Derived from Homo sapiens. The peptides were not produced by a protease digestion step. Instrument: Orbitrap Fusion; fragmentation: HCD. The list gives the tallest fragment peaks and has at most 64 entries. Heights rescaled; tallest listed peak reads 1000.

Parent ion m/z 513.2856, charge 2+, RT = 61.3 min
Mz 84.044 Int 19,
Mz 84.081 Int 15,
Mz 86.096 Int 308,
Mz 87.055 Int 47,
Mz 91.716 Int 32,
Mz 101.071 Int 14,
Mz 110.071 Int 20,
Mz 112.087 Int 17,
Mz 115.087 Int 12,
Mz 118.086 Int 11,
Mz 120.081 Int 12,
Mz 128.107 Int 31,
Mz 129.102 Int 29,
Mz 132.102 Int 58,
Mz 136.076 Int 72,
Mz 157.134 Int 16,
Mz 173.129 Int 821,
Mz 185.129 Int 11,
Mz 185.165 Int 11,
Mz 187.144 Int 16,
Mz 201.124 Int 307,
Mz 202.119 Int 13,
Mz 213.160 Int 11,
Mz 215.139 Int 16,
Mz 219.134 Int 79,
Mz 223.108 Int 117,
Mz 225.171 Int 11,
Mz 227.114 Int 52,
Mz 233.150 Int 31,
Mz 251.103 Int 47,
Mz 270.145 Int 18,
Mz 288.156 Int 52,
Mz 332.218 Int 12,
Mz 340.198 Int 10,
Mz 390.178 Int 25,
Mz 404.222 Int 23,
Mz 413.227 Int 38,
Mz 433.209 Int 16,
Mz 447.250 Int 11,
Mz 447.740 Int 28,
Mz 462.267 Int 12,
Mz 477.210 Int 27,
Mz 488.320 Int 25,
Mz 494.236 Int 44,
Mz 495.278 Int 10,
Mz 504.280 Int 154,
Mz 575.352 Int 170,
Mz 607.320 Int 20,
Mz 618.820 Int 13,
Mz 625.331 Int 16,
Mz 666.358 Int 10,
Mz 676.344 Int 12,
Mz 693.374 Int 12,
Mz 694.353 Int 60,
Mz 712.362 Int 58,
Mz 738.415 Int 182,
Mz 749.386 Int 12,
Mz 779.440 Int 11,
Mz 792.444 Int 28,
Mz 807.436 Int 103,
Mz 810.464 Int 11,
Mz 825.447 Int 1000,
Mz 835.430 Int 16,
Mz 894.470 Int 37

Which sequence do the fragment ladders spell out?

The precursor appears at m/z 513.2856 with charge 2+; its neutral mass is 1024.557 Da.

For the y series, read from the C-terminus and start from water plus a proton (19.018):
y1 132.102: +113.084 = L/I
y2 219.134: +87.032 = S
y3 332.218: +113.084 = L/I
y4 488.320: +156.102 = R
y5 575.352: +87.032 = S
y6 738.415: +163.063 = Y
y7 825.447: +87.032 = S
From the final y ion to the full peptide (MH+): 200.12 = a mass that would fit L/I + S, or T + V

Here is the b series, read from the N-terminus and starting from a proton (1.007):
b2 201.124: +200.117 = a mass that would fit L/I + S, or T + V
b3 288.156: +87.032 = S
b ion 694.353: +406.197 = a gap, not read here
b ion 807.436: +113.083 = L/I
b ion 894.470: +87.034 = S
From the final b ion to the whole peptide (MH+ minus water): 113.08 = L/I

Reading, N- to C-terminus: [200.117 Da]SYSRLSL (unresolved stretches are given as masses). Read L as L or I.

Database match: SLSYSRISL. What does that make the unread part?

200.117 = SL (calculated 200.116)
The peptide's calculated mass is 1024.555 Da.

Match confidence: near certain, 99%
Fragment assignments:
y7 825.447
a2 173.129
immonium L/I 86.096
b2 201.124
y6 738.415
y5 575.352
prec-H2O^2 504.280
internal SY-CO 223.108
b7 807.436
y2 219.134
immonium Y 136.076
b6 694.353
y1 132.102
b3 288.156
internal SY 251.103
internal SYSR 494.236
y7^2 413.227
b8 894.470
b8^2 447.740
y4 488.320
b7^2 404.222
b3-H2O 270.145
immonium R-NH3 112.087
b4-H2O 433.209
y3 332.218
b6-H2O 676.344
a7 779.440
a6 666.358